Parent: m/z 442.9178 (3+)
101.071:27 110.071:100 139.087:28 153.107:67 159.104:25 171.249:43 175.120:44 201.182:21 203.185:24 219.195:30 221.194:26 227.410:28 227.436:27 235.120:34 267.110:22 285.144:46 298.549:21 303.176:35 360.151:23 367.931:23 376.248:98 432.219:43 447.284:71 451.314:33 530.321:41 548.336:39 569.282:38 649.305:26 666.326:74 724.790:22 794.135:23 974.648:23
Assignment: (itraq8)-AATLPHEQR
Confidence: 99%
Molecular formula: C50[13C]7H95N18[15N]O17
Calculated mass: 1325.7359 Da
Intensity explained: 60%
Measured neutral mass: 1325.732 Da
Order not shown by the fragments: none
Assigned peaks:
101.071 27 immonium Q
110.071 100 immonium H
139.087 28 n/a
153.107 67 n/a
159.104 25 n/a
171.249 43 n/a
175.120 44 y1
201.182 21 n/a
203.185 24 n/a
219.195 30 n/a
221.194 26 n/a
227.410 28 n/a
227.436 27 n/a
235.120 34 int(PH)
267.110 22 int(HE)
285.144 46 y4^2
298.549 21 n/a
303.176 35 y2
360.151 23 n/a
367.931 23 n/a
376.248 98 b1
432.219 43 y3
447.284 71 b2
451.314 33 n/a
530.321 41 b3-H2O
548.336 39 b3
569.282 38 y4
649.305 26 y5-NH3
666.326 74 y5
724.790 22 n/a
794.135 23 n/a
974.648 23 n/a

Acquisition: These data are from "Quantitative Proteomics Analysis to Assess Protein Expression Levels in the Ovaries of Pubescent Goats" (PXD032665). The material is from Capra hircus. Experimental condition: strain: Anhui white goat; material: ovary; itraq mix: prepubertal and pubertal ovaries. The protease here was trypsin. Source instrument: Q Exactive HF.